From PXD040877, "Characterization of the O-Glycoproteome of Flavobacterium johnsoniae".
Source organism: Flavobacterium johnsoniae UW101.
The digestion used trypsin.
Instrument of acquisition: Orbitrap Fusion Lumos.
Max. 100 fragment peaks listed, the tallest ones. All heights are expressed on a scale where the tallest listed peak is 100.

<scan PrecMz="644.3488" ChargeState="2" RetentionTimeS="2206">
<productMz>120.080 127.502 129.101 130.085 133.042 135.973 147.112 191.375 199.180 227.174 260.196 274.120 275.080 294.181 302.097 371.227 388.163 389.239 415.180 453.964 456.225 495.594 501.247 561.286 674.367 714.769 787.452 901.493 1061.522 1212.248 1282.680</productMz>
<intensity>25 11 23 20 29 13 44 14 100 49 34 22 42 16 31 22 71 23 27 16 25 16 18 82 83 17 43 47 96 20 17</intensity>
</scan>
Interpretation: ILC[Carbamidomethyl]NLLGDEIK (almost certain)
Modifications: carbamidomethylation on C3 | Monoisotopic mass: 1286.6904 Da | Error: -5.7 ppm | Share of listed intensity explained: 83% | Backbone bonds with an ion: 8 of 10 | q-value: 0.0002 | Protein: Uronate isomerase (uxaC, A5FC03) | Protein positions: 428-438 | Neutral mass: 1286.683 Da
Assigned peaks:
- y1, 147.112
- y2, 260.196
- y3, 389.239
- y5, 561.286
- y6, 674.367
- y7, 787.452
- y8, 901.493
- y9, 1061.522
- b2, 227.174
- b4, 501.247
- y1-H2O, 129.101
- y1-NH3, 130.085
- y3-H2O, 371.227
- a2, 199.180
- int. LC[Carbamidomethyl], 274.120
- int. C[Carbamidomethyl]N, 275.080
- int. GDE, 302.097
- int. LC[Carbamidomethyl]N, 388.163
- int. LGDE, 415.180
- C(cam) immonium, 133.042